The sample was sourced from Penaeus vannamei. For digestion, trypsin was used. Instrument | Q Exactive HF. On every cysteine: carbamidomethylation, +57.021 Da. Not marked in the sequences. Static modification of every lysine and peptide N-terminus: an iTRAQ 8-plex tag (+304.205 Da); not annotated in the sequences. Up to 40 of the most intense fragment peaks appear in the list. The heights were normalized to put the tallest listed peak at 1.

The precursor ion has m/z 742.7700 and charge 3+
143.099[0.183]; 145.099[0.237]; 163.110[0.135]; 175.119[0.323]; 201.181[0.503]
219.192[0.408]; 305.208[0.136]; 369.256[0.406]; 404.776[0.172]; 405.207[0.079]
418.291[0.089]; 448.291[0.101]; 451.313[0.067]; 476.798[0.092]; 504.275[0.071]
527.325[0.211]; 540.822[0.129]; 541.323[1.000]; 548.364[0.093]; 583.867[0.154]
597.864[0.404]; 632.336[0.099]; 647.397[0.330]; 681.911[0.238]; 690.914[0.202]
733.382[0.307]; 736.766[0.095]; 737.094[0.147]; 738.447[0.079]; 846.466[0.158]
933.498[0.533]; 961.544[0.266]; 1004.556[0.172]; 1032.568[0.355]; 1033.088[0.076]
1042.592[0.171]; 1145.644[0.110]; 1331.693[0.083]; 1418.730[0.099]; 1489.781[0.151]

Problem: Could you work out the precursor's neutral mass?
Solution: A neutral mass of 2225.288 Da follows from (m/z − 1.00728) × 3.

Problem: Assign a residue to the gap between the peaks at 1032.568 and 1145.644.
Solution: The gap equals 113.076 and corresponds to leucine or isoleucine (L/I), which has a residue mass of 113.084.

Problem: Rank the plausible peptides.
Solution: KASGEIVSITQVTER, almost certain, 99%

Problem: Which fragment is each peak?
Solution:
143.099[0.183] [?]; 145.099[0.237] [?]; 163.110[0.135] [?]; 175.119[0.323] [y1]; 201.181[0.503] [?]
219.192[0.408] [?]; 305.208[0.136] [?]; 369.256[0.406] [b1++]; 404.776[0.172] [b2++]; 405.207[0.079] [y3]
418.291[0.089] [?]; 448.291[0.101] [b3++]; 451.313[0.067] [?]; 476.798[0.092] [b4++]; 504.275[0.071] [y4]
527.325[0.211] [?]; 540.822[0.129] [?]; 541.323[1.000] [b5++]; 548.364[0.093] [?]; 583.867[0.154] [?]
597.864[0.404] [b6++]; 632.336[0.099] [y5]; 647.397[0.330] [b7++]; 681.911[0.238] [b8-H2O++]; 690.914[0.202] [b8++]
733.382[0.307] [y6]; 736.766[0.095] [precursor-H2O+++]; 737.094[0.147] [precursor-NH3+++]; 738.447[0.079] [b9-H2O++]; 846.466[0.158] [y7]
933.498[0.533] [y8]; 961.544[0.266] [?]; 1004.556[0.172] [?]; 1032.568[0.355] [y9]; 1033.088[0.076] [?]
1042.592[0.171] [?]; 1145.644[0.110] [y10]; 1331.693[0.083] [y12]; 1418.730[0.099] [y13]; 1489.781[0.151] [y14]

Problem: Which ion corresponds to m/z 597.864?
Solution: m/z: 597.864 | Ion: b6++ | Description: the first 6 residues (KASGEI), charge 2+